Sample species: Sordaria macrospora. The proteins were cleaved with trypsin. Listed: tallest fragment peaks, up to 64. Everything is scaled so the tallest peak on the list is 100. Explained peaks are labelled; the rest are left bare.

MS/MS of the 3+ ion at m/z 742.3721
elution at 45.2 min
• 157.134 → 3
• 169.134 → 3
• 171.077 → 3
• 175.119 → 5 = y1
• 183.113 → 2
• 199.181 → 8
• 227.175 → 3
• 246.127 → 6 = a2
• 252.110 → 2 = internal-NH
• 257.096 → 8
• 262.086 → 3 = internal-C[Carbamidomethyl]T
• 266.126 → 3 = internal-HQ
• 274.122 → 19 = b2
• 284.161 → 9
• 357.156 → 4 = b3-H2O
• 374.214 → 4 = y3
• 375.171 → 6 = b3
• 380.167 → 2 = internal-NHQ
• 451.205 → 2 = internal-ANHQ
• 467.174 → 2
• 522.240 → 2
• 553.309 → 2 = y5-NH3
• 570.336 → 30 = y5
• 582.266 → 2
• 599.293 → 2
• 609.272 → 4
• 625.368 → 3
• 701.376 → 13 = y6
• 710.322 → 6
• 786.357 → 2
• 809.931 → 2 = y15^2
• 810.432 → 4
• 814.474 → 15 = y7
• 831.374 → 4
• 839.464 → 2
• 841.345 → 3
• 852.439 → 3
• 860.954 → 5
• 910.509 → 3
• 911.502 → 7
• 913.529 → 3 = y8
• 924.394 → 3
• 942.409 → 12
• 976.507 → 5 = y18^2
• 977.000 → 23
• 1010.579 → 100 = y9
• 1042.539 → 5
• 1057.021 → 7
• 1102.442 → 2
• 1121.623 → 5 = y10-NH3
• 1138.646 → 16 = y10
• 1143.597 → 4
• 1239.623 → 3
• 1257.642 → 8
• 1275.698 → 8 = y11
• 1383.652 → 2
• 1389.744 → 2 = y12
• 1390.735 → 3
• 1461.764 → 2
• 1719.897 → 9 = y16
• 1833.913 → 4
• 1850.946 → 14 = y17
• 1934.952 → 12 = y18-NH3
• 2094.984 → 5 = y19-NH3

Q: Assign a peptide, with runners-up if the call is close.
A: IC[Carbamidomethyl]TMTSAANHQPVLMPVAQR
ID confidence: 99%